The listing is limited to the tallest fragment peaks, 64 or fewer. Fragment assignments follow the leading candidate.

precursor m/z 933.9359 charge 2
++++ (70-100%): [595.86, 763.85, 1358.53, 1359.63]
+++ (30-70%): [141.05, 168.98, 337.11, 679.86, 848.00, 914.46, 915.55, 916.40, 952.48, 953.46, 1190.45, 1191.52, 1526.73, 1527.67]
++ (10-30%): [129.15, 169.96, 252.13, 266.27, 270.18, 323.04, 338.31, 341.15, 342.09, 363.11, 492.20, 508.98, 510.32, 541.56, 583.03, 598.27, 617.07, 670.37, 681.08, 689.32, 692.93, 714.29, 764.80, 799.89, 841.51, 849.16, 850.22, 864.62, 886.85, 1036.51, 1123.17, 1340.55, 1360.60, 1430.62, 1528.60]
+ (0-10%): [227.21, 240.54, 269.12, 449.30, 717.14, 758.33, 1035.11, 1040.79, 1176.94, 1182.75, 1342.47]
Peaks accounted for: y3 +SEK (363.11), y4 +E (492.20), y10 (1190.45), y10^2 (595.86), y12 +PA (1358.53), y12^2 (679.86), y14 +PA (1526.73), y14^2 (763.85), y16^2 +PA (848.00), b3 +ATP (270.18), b4 +A (341.15), b6 +PA (508.98), y1-18 (129.15), y12-18 (1340.55), b3-18 (252.13), b4-18 (323.04), y12 isotope (1359.63), y14 isotope (1527.67)
Likeliest peptide: ATPAPAPAPEDELDESEK, probability 90%
Mods: none | Chemical formula: C79H123N19O33 | Intensity explained: 44% | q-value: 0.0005 | Measured neutral mass: 1865.857 Da

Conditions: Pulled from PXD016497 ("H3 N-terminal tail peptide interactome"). The sample was taken from Xenopus laevis. Sample details: material: egg extract; extract: biotinylated H3.3 N-terminal tail peptide pull-down, streptavidin beads. The protein sample was treated with trypsin for digestion. MS/MS on Orbitrap Fusion, fragmentation by HCD. MS2 resolution: low (0.5 m/z tolerance).